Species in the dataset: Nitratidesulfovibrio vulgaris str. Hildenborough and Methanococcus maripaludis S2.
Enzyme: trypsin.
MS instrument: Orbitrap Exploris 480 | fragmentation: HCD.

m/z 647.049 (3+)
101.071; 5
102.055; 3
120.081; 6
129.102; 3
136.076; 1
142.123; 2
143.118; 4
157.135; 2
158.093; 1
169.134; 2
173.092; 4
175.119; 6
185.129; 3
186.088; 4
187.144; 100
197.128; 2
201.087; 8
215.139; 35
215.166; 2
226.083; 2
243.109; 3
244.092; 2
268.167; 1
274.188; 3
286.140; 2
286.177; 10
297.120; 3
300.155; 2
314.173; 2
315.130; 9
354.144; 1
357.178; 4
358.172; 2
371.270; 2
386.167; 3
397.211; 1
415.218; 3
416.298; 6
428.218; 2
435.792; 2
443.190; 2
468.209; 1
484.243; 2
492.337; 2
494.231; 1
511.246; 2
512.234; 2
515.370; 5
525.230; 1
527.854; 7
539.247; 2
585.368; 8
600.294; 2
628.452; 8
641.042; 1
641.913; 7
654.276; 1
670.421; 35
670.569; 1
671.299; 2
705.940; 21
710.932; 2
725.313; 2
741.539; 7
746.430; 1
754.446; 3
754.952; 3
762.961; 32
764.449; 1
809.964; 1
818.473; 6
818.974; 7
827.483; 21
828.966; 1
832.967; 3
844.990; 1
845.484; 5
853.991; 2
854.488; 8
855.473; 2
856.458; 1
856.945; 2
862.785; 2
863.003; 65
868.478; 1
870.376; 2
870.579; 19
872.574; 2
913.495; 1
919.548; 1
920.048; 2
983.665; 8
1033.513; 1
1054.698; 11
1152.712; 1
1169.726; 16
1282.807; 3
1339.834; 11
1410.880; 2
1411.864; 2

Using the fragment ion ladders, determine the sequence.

The precursor, m/z 647.049 with charge state 3+, has neutral mass 1938.125 Da.

y series | from C-terminus | start H2O + H+ (19.018):
y1 175.119: +156.101 = R
y2 274.188: +99.069 = V
y3 416.298: +142.110 = K(+14.02)
y4 515.370: +99.072 = V
y5 628.452: +113.082 = L/I
y6 741.539: +113.087 = L/I
y7 870.579: +129.040 = E
y8 983.665: +113.086 = L/I
y9 1054.698: +71.033 = A
y10 1169.726: +115.028 = D
y11 1282.807: +113.081 = L/I
y12 1339.834: +57.027 = G
y13 1410.880: +71.046 = A
Whole peptide (MH+) minus the last y ion: 528.25 = an open gap

b ions read from the N-terminal end; the starting point is a proton (1.007):
b2 215.139: +214.132 = a gap consistent with L/I + T
b3 286.177: +71.038 = A
b4 415.218: +129.041 = E
b6 600.294: +185.076 = a gap consistent with A + N, or G + Q

Joining the ladders at b 415.218 and y 1410.880: 114.04 = N

Combined: [214.132]AENAGLDALELLVK(me)VR. These steps give only the mass of each gap. Read L as L or I.

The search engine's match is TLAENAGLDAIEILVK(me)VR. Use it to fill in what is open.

TL weighs 214.132, for the gap of 214.132.
Whole peptide: calculated 1938.115 Da, measured 1938.125.

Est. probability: 0.90
Peaks accounted for: 102.055: imm. E | 157.135: internal LA-CO | 158.093: y1-NH3 | 173.092: internal AE-CO | 175.119: y1 | 185.129: internal LA | 186.088: internal NA | 187.144: a2 | 197.128: b2-H2O | 201.087: internal AE | 215.139: b2 | 226.083: internal EN-H2O | 243.109: internal NAG | 244.092: internal EN | 268.167: b3-H2O | 274.188: y2 | 286.140: internal GLD | 286.177: b3 | 297.120: internal AEN-H2O | 300.155: internal LDA | 314.173: internal LAE | 315.130: internal AEN | 357.178: internal AGLD | 371.270: y6++ | 386.167: internal AENA | 397.211: b4-H2O | 415.218: b4 | 416.298: y3 | 428.218: internal LAEN | 435.792: y7++ | 492.337: y8++ | 511.246: b5-H2O | 512.234: b5-NH3 | 515.370: y4 | 527.854: y9++ | 585.368: y10++ | 600.294: b6 | 628.452: y5 | 641.042: p-H2O+++ | 641.913: y11++ | 670.421: y12++ | 705.940: y13++ | 741.539: y6 | 754.446: y14-NH3++ | 754.952: y14-NH3++ iso1 | 762.961: y14++ | 818.473: y15-H2O++ | 818.974: y15-NH3++ | 827.483: y15++ | 853.991: y16-H2O++ | 854.488: y16-NH3++ | 863.003: y16++ | 870.579: y7 | 919.548: y17++ | 920.048: y17++ iso1 | 983.665: y8 | 1054.698: y9 | 1152.712: y10-NH3 | 1169.726: y10 | 1282.807: y11 | 1339.834: y12 | 1410.880: y13